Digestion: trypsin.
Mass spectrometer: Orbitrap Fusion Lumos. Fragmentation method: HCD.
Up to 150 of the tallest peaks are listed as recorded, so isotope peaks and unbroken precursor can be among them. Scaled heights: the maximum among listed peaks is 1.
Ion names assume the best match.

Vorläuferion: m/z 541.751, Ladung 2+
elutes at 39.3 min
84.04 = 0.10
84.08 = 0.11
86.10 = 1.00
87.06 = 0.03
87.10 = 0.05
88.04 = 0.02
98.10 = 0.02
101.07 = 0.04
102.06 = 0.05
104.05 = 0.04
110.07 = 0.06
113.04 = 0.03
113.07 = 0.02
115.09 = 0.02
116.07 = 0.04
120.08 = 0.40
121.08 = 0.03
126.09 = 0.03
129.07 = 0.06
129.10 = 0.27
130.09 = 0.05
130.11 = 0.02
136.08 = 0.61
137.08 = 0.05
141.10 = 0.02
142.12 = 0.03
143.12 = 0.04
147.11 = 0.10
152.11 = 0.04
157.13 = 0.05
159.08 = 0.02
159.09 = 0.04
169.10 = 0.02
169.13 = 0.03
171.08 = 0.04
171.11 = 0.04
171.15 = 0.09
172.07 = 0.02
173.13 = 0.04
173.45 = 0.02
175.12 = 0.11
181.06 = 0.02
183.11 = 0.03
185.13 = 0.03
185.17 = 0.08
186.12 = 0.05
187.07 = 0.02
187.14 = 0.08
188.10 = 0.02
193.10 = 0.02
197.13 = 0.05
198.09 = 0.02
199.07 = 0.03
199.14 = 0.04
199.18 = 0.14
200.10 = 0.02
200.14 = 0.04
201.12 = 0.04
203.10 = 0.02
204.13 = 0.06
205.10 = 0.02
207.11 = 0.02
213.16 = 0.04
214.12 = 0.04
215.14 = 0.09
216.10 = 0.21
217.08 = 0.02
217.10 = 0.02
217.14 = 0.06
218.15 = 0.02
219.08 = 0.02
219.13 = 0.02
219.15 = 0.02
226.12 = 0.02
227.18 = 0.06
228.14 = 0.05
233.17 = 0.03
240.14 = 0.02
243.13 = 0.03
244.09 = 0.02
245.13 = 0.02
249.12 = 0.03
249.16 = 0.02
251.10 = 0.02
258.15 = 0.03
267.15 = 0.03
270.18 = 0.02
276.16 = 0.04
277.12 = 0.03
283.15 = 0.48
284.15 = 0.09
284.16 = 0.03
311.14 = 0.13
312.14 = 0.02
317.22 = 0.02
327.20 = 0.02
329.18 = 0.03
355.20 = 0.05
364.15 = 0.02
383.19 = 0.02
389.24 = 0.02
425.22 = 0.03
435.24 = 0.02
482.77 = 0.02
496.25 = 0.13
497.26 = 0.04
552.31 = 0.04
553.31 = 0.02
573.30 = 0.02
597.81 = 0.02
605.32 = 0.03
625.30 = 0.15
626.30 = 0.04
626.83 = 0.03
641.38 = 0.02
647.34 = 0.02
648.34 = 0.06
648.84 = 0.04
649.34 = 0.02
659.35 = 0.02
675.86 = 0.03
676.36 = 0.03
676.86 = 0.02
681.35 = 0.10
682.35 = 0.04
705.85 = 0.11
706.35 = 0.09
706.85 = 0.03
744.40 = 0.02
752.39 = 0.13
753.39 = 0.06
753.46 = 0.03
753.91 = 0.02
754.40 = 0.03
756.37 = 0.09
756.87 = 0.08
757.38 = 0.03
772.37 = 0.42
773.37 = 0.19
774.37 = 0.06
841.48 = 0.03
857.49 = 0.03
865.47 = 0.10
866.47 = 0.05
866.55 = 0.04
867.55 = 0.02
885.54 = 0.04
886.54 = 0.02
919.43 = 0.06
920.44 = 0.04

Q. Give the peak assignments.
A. 175.12 is y1 +R | 425.22 is y3 +SY | 496.25 is y4 +A | 625.30 is y5 +E | 772.37 is y6 +F | 919.43 is y7 +F | 311.14 is b2 +YF | 283.15 is a2 | 84.04 is imm(E-H2O) | 102.06 is imm(E) | 120.08 is imm(F) | 136.08 is imm(Y) | 121.08 is imm(F) 13C | 137.08 is imm(Y) 13C | 284.15 is a2 13C | 312.14 is b2 13C | 497.26 is y4 13C | 626.30 is y5 13C | 773.37 is y6 13C | 774.37 is y6 13C2 | 920.44 is y7 13C

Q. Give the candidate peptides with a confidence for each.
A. YFFEASYR (confidence 99%)
Apparently also in the isolation window: TNLAEYLEK [z=2] - 147.11 is y1 | 216.10 is b2 | 276.16 is y2 | 329.18 is b3 | 389.24 is y3 | 552.31 is y4 | 681.35 is y5 | 752.39 is y6 | 865.47 is y7